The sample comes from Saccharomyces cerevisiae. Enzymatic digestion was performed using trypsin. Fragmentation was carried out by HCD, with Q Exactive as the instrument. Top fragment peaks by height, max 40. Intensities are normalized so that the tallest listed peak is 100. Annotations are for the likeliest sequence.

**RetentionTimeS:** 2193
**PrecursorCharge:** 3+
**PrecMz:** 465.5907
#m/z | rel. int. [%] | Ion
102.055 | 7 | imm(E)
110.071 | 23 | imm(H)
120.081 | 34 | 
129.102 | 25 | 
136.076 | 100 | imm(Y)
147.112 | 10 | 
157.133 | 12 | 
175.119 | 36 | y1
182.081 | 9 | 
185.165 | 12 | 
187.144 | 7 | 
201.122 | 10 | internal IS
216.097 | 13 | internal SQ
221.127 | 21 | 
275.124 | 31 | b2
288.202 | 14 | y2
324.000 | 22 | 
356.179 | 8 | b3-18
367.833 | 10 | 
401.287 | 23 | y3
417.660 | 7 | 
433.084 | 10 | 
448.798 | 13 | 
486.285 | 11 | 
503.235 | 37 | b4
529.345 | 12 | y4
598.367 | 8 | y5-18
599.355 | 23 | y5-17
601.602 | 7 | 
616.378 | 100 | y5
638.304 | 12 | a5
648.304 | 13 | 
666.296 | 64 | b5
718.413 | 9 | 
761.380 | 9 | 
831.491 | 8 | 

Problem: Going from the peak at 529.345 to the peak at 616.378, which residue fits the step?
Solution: Observed 87.033, residue mass 87.032, matched to serine (S).

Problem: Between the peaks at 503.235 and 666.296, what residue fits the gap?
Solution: The residue matching the gap of 163.061 is tyrosine (Y), residue mass 163.063.

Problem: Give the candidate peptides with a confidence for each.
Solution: HHVEYISQLLR, almost certain

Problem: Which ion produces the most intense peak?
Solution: m/z: 616.378 | Ion: y5 | Description: the last 5 residues (SQLLR), charge 1+

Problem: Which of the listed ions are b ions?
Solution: b2, b4 and b5.

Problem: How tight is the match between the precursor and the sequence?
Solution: With a calculated m/z of 465.5895, the error comes to +2.6 ppm.

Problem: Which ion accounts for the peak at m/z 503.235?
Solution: At m/z 503.235 the ion is b4, which denotes the first 4 residues (HHVE), charge 1+.